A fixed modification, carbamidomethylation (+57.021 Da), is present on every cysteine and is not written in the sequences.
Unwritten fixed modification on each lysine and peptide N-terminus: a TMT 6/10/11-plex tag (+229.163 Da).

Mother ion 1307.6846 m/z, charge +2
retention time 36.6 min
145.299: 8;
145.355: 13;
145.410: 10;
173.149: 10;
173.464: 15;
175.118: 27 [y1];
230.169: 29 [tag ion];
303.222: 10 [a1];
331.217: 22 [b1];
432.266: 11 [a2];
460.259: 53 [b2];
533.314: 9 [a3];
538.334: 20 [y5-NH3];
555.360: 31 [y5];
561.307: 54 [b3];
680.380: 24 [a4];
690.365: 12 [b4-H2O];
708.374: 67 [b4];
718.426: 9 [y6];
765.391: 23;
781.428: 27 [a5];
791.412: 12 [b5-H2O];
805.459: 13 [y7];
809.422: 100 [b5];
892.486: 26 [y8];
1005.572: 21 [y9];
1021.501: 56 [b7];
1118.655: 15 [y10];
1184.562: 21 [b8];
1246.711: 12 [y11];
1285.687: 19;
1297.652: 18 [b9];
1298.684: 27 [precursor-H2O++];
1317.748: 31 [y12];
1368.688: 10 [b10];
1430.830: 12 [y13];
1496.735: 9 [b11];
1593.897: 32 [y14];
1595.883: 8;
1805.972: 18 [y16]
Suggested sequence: TETFTPDYIAQIISSYPGLIR
Estimated probability: 90%
PTMs: only the fixed ones
Formula: C118[13C]4H189N26[15N]O36
Explained intensity: 89%
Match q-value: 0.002
Organism: Chaetomium thermophilum
Order taken from the database: P6-D7, P17-I20

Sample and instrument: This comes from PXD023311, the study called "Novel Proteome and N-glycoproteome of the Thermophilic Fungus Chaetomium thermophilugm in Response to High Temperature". Source organism: Thermochaetoides thermophila. Digestion: trypsin. MS2 spectra: HCD, acquired on Q Exactive Plus.